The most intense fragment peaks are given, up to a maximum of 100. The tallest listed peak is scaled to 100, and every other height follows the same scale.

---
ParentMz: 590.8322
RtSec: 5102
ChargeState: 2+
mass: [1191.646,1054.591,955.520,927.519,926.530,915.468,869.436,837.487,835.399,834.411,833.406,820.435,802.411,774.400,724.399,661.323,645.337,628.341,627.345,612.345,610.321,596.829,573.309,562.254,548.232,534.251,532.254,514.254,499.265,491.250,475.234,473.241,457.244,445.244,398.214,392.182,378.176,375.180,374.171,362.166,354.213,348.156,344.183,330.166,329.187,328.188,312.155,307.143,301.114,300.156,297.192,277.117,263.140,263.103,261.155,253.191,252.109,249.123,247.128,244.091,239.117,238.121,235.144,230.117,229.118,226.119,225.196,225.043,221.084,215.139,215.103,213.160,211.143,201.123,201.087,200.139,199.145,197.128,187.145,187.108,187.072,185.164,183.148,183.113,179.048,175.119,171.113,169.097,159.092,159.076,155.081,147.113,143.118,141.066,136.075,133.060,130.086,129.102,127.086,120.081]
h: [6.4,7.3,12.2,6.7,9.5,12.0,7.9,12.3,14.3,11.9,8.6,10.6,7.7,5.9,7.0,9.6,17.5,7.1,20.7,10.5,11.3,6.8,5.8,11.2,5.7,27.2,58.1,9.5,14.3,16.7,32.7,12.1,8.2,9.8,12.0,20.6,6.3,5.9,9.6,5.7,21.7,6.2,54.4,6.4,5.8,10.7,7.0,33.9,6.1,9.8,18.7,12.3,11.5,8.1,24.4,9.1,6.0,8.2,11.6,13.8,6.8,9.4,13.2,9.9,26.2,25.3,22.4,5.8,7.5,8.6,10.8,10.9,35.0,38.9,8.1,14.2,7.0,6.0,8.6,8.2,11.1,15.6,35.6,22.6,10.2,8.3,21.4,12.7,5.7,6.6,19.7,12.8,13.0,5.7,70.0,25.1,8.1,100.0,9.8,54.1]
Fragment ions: 143.118 a(2), 171.113 b(2), 229.118 y(2)-H2O, 247.128 y(2), 344.183 y(3), 514.254 b(5), 610.321 b(6)-NH3, 627.345 b(6), 724.399 b(7), 837.487 b(8)
Assignment: AVTQNLPLPLD (80%) or other (20%)
Observed mass: 1179.650 Da

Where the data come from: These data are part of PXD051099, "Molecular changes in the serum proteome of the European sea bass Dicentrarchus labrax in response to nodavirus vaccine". Organism: Dicentrarchus labrax. Sample details: material: blood serum. The peptides come from proteins digested with trypsin. The mass spectrometer was Orbitrap Exploris 480.